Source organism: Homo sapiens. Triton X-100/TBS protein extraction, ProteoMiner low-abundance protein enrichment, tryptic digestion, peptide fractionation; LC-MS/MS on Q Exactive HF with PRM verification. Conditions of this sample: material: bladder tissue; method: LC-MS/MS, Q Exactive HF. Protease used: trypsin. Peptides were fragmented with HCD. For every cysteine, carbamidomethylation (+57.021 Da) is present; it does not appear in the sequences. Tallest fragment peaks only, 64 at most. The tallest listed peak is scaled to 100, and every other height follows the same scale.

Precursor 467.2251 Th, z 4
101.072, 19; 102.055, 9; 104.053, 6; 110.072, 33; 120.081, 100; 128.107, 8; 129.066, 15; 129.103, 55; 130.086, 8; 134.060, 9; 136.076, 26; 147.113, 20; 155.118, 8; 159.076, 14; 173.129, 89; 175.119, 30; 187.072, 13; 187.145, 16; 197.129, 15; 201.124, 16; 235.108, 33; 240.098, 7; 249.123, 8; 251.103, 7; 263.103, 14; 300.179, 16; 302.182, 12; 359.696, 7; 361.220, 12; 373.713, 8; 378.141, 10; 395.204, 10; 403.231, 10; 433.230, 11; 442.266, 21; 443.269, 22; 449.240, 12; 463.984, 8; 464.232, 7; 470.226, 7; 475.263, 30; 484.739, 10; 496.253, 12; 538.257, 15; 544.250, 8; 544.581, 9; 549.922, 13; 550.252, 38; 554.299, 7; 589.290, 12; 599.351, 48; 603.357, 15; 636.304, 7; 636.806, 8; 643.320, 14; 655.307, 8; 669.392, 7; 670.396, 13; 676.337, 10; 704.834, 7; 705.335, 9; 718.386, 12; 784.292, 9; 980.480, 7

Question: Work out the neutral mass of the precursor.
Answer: Take the m/z, subtract 1.00728, multiply what remains by 4, and you get 1864.871 Da.

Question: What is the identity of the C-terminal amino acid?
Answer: Arginine [R].

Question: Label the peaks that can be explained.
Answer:
175.119  y1
361.220  y3
475.263  y4
603.357  y5
302.182  y5++
718.386  y6
359.696  y6++
433.230  y7++
980.480  y8
636.304  y10++
704.834  y11++
470.226  y11+++
201.124  b2
173.129  a2
101.072  Imm-Q
102.055  Imm-E
110.072  Imm-H
120.081  Imm-F
136.076  Imm-Y
636.806  y10++ isotope
705.335  y11++ isotope

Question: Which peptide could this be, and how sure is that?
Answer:
  TVQEHYQDFDKNSVR (prob. 0.99)

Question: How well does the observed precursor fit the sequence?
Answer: The m/z should be 467.2249 in theory, so the error is +0.5 ppm.

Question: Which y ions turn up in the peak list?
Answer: y1, y3, y4, y5, y6, y7, y8, y10 and y11.